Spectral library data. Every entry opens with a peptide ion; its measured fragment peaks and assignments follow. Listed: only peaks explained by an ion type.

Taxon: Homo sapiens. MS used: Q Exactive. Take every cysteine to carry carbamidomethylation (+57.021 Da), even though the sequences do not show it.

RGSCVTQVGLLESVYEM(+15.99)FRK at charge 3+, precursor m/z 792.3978
201.123[0.151] int(VT)
212.102[0.128] int(TQ-18)
230.113[0.163] int(TQ)
243.133[0.162] int(LE)
322.153[0.342] b6-18^2+
331.158[0.173] b6^2+
444.722[0.302] b8^2+
473.230[0.763] b9^2+
529.773[0.328] b10^2+
560.260[0.174] b5
586.314[0.138] b11^2+
597.321[0.165] y4
659.333[0.161] y10^2+
661.310[0.137] b6
685.350[0.164] b13-18^2+
726.361[0.195] y5
771.067[0.329] prec-64^3+
786.725[0.137] prec-17^3+
789.364[0.652] b7
825.424[0.304] b15^2+
860.443[0.163] a8
888.436[0.326] b8
889.424[0.788] y6
890.415[0.367] y6 isotope
945.457[1.000] b9
988.495[0.144] y7
1011.523[0.316] y8-64
1030.556[0.202] a10
1058.538[0.955] b10
1075.522[0.456] y8
1140.565[0.375] y9-64
1171.618[0.178] b11
1204.567[0.557] y9
1300.656[0.155] b12
Estimated confidence: 99%